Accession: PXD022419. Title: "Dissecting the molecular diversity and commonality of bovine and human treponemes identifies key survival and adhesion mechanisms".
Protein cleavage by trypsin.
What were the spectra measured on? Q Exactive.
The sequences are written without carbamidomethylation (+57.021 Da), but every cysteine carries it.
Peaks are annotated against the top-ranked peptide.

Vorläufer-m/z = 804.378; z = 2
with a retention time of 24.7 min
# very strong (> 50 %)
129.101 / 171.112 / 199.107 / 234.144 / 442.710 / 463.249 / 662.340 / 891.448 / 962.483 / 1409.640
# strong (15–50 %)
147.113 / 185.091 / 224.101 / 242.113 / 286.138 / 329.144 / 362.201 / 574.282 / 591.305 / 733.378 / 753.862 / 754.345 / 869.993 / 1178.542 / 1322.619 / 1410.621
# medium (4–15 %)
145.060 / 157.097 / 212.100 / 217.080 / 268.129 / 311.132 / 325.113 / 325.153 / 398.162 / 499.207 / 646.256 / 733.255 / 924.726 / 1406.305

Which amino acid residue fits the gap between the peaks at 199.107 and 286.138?
The residue mass of serine (S) is 87.032, which matches the gap of 87.031.

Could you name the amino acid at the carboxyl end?
K (lysine).

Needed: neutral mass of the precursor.
The expression (m/z − 1.00728) × 2 evaluates to 1606.741 Da.

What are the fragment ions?
147.113	y(1)
234.144	y(2)
362.201	y(4)
463.249	y(5)
591.305	y(6)
662.340	y(7)
733.378	y(8)
891.448	y(10)
962.483	y(11)
1178.542	y(13)
1322.619	y(15)
1409.640	y(16)
753.862	y(17)²⁺
199.107	b(2)
286.138	b(3)
646.256	b(7)
129.101	y(1)-H2O
574.282	y(6)-NH3
268.129	b(3)-H2O
325.153	b(4)-H2O
499.207	b(6)-H2O
171.112	a(2)
145.060	int SG
157.097	int PS-CO
185.091	int PS
217.080	int SE
224.101	int PSG-H2O
242.113	int PSG
329.144	int PSGS

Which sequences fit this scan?
TPSGSSEASAAAQTGASK
Confidence: high, 99%
Runners-up: nothing close

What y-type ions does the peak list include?
y1, y2, y4, y5, y6, y7, y8, y10, y11, y13, y15, y16 and y17.